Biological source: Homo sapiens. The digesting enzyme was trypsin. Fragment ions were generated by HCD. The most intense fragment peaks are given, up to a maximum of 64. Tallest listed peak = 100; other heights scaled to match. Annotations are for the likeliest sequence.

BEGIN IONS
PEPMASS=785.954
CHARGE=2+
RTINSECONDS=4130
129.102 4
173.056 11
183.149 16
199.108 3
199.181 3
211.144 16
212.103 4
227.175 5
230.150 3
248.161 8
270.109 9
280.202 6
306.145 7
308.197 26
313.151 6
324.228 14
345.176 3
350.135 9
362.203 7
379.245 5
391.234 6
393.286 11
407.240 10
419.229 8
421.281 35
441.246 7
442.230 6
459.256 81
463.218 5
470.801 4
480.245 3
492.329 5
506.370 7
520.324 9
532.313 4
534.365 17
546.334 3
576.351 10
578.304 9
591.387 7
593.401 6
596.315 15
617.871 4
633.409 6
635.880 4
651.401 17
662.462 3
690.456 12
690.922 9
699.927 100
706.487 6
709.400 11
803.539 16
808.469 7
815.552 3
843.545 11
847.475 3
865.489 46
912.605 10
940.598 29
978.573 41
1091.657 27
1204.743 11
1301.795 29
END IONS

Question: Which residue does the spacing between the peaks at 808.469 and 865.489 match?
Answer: The distance between the peaks is 57.020, which fits the residue mass of glycine (G), 57.021.

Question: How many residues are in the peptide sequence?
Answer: Residues: 14.

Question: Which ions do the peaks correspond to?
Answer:
m/z 248.161: y2+
m/z 362.203: y3+
m/z 459.256: y4+
m/z 596.315: y5+
m/z 709.400: y6+
m/z 808.469: y7+
m/z 865.489: y8+
m/z 978.573: y9+
m/z 1091.657: y10+
m/z 546.334: y10++
m/z 1204.743: y11+
m/z 1301.795: y12+
m/z 651.401: y12++
m/z 699.927: y13++
m/z 173.056: b1+
m/z 270.109: b2+
m/z 480.245: b4+
m/z 129.102: y1-H2O+
m/z 230.150: y2-H2O+
m/z 345.176: y3-NH3+
m/z 441.246: y4-H2O+
m/z 442.230: y4-NH3+
m/z 578.304: y5-H2O+
m/z 847.475: y8-H2O+
m/z 690.922: y13-H2O++
m/z 183.149: PL-CO internal
m/z 199.181: LL-CO internal
m/z 211.144: PL internal
m/z 212.103: PN internal
m/z 227.175: LL internal
m/z 308.197: PPL internal
m/z 313.151: PNT internal
m/z 324.228: PLL internal
m/z 407.240: GVLH internal
m/z 421.281: PPLL internal
m/z 534.365: PPLLL internal
m/z 591.387: PPLLLG internal
m/z 593.401: PLLLGV internal

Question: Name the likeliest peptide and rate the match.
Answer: {"(+43.01)-EPPLLLGVLHPNTK": "99%"}

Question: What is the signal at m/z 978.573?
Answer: m/z 978.573 represents y9+, namely the last 9 residues (LGVLHPNTK), charge 1+.

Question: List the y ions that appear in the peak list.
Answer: y2, y3, y4, y5, y6, y7, y8, y9, y10, y11, y12 and y13.

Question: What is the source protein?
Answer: Adipocyte plasma membrane-associated protein (APMAP, Q9HDC9), residues 74 to 87.